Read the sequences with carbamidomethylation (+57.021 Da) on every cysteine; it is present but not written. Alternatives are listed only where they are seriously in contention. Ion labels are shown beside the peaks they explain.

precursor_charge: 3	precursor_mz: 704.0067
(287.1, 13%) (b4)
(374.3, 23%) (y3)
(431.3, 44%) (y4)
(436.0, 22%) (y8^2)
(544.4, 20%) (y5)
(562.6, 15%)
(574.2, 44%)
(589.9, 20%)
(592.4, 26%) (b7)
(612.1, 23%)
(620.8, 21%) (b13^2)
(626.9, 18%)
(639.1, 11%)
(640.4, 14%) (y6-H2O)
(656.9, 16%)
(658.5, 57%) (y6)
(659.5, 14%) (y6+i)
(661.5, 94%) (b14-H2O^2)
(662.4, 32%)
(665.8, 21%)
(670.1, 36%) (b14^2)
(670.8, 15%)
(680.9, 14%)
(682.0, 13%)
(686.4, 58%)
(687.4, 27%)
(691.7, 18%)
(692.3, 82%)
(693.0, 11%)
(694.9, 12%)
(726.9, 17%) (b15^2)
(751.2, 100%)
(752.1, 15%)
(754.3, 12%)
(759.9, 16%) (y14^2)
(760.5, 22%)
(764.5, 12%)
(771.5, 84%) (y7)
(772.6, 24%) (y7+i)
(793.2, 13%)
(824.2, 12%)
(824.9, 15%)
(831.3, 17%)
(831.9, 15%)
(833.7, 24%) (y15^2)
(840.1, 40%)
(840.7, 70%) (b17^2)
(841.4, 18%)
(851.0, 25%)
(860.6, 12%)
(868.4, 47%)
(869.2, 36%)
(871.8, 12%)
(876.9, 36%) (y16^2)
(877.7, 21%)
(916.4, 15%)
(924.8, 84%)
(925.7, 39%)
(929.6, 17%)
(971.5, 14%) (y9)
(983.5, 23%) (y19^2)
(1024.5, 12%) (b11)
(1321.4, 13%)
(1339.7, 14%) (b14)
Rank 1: SGAAASM(ox)PGMM(ox)DTVLNLGLNK - favoured / SGAAASM(ox)PGM(ox)MDTVLNLGLNK - outside chance
The fragments leave the site open.
Protein match: Pyruvate, phosphate dikinase (Tb11.02.4150, Q385E1)
Position in protein: 98-118
Observed mass: 2108.998 Da

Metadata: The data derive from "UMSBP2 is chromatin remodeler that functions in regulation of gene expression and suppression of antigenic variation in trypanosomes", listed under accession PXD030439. The sample under study is from Trypanosoma brucei. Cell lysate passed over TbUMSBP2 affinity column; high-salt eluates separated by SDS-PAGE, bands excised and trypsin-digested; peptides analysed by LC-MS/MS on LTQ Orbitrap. Sample details: material: cell lysate; treatment: affinity pull-down with TbUMSBP2 bait; extract: high-salt eluate, SDS-PAGE gel band, tryptic digest. Digest: trypsin. Acquired on LTQ Orbitrap with CID. The fragment scans are low resolution (about ±0.5 m/z).